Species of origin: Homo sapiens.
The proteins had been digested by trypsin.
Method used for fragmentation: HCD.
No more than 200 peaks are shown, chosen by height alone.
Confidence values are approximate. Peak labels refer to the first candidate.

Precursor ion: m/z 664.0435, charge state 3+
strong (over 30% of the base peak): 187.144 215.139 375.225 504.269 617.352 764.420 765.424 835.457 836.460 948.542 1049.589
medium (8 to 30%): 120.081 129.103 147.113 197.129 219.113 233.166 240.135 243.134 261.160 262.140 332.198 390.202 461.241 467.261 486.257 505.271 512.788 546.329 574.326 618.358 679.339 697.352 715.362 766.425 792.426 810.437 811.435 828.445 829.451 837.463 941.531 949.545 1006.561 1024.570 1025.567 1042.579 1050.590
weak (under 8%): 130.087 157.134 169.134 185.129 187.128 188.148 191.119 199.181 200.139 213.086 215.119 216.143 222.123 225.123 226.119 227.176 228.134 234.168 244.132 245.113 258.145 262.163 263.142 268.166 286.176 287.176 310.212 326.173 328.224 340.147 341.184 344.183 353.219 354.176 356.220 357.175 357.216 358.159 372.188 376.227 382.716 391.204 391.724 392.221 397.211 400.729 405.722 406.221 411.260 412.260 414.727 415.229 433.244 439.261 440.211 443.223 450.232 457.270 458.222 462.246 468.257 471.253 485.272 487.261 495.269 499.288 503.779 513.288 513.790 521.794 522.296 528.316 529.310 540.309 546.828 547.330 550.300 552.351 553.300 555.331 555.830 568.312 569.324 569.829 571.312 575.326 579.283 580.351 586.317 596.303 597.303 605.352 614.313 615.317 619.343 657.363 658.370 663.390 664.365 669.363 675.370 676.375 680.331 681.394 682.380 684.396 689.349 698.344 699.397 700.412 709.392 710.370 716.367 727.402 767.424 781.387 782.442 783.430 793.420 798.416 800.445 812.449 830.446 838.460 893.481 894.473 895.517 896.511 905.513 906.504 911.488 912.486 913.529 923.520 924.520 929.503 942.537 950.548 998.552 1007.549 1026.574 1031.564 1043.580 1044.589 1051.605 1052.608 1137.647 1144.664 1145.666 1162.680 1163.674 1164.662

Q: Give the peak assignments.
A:
y(1): 147.113
y(2): 262.140
y(3): 375.225
y(4): 504.269
y(5): 617.352
y(6): 764.420
y(6)++: 382.716
y(7): 835.457
y(8): 948.542
y(9): 1049.589
y(10): 1162.680
b(2): 258.145
b(3): 372.188
b(4): 485.272
b(5): 614.313
b(6): 715.362
b(7): 828.445
b(7)++: 414.727
b(8): 941.531
b(9): 1042.579
b(9)++: 521.794
y(1)-H2O: 129.103
y(1)-NH3: 130.087
y(2)-H2O: 244.132
y(2)-NH3: 245.113
y(3)-H2O: 357.216
y(4)-H2O: 486.257
y(10)-H2O: 1144.664
b(2)-H2O: 240.135
b(3)-H2O: 354.176
b(4)-H2O: 467.261
b(5)-H2O: 596.303
b(6)-H2O: 697.352
b(7)-H2O: 810.437
b(7)-H2O++: 405.722
b(8)-H2O: 923.520
b(9)-H2O: 1024.570
b(9)-H2O++: 512.788
b(10)-H2O: 1137.647
b(10)-H2O++: 569.324
a(5): 586.317
int LA-CO: 157.134
int LA: 185.129
int TL-CO: 187.144
int AF-CO: 191.119
int TL-H2O: 197.129
int LL-CO: 199.181
int NL-CO: 200.139
int TL: 215.139
int AF: 219.113
int LE-H2O: 225.123
int LL: 227.176
int NL: 228.134
int FL-CO: 233.166
int LE: 243.134
int FL: 261.160
int TLA-H2O: 268.166
int TLA: 286.176
int TLL-H2O: 310.212
int LET-H2O: 326.173
int TLL: 328.224
int LAF: 332.198
int LET: 344.183
int LEI: 356.220
int NLE: 357.175
int EID: 358.159
int FLE: 390.202
int TLAF: 433.244
int NLET: 458.222
int AFLE: 461.241
imm(F): 120.081
int TL-CO iso1: 188.148
int TL iso1: 216.143
int FL-CO iso1: 234.168
int FL iso1: 262.163
y(2) iso1: 263.142
int TLA iso1: 287.176
y(3) iso1: 376.227
int FLE iso1: 391.204
b(7)-H2O++ iso1: 406.221
int AFLE iso1: 462.246
y(4)-H2O iso1: 487.261
y(4) iso1: 505.271
b(9)-H2O++ iso1: 513.288
b(9)-H2O++ iso2: 513.790
b(9)++ iso1: 522.296
b(10)-H2O++ iso1: 569.829
b(5)-H2O iso1: 597.303
b(5) iso1: 615.317
y(5) iso1: 618.358
b(6) iso1: 716.367
y(6) iso1: 765.424
y(6) iso2: 766.425
y(6) iso3: 767.424
b(7)-H2O iso1: 811.435
b(7) iso1: 829.451
y(7) iso1: 836.460
y(7) iso2: 837.463
y(7) iso3: 838.460
b(8)-H2O iso1: 924.520
b(8) iso1: 942.537
y(8) iso1: 949.545
y(8) iso2: 950.548
b(9)-H2O iso1: 1025.567
b(9)-H2O iso2: 1026.574
b(9) iso1: 1043.580
b(9) iso2: 1044.589
y(9) iso1: 1050.590
y(10)-H2O iso1: 1145.666
y(10) iso1: 1163.674

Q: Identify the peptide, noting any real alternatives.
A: EKNLETLLTLAFLEIDK - 99%

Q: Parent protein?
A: Protein phosphatase Mn(2+)-dependent 1K (PPM1K, Q8N3J5), residues 153 to 169.

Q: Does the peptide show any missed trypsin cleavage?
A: 1, on the C-terminal side of K2.